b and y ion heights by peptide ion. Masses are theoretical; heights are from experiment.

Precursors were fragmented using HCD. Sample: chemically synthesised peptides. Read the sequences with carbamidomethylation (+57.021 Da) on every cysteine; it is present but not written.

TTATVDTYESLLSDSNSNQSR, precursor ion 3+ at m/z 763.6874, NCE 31
175.119 / 999 = y(1)
203.103 / 403 = b(2)
262.151 / 295 = y(2)
375.187 / 150 = b(4)
390.210 / 86 = y(3)
396.683 / 26 = y(7)^2
454.197 / 11 = y(8)^2
474.256 / 76 = b(5)
504.252 / 186 = y(4)
554.255 / 85 = y(10)^2
589.283 / 110 = b(6)
591.284 / 323 = y(5)
654.313 / 135 = y(12)^2
690.330 / 192 = b(7)
705.327 / 367 = y(6)
792.359 / 432 = y(7)
853.394 / 54 = b(8)
907.386 / 505 = y(8)
908.403 / 142 = y(16)^2
994.418 / 851 = y(9)
1069.468 / 54 = b(10)
1107.503 / 360 = y(10)
1220.587 / 8 = y(11)
1307.619 / 39 = y(12)
1436.661 / 7 = y(13)

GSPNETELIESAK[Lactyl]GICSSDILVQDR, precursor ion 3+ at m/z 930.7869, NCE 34
175.119 / 999 = y(1)
418.204 / 409 = y(3)
517.273 / 374 = y(4)
630.357 / 371 = y(5)
743.441 / 272 = y(6)
858.468 / 151 = y(7)
941.457 / 159 = b(9)
945.500 / 232 = y(8)
1032.532 / 464 = y(9)
1362.668 / 189 = y(12)
1428.685 / 305 = b(13)

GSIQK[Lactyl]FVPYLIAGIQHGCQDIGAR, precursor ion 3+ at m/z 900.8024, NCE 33
175.119 / 999 = y(1)
258.145 / 442 = b(3)
303.178 / 293 = y(3)
386.203 / 230 = b(4)
416.262 / 751 = y(4)
531.289 / 176 = y(5)
586.320 / 329 = b(5)
659.347 / 157 = y(6)
1311.622 / 233 = y(12)

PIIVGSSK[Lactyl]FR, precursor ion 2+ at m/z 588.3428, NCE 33
175.119 / 327 = y(1)
211.144 / 783 = b(2)
324.228 / 295 = b(3)
696.367 / 154 = y(5)
753.389 / 769 = y(6)
852.457 / 803 = y(7)
965.541 / 999 = y(8)
1078.625 / 132 = y(9)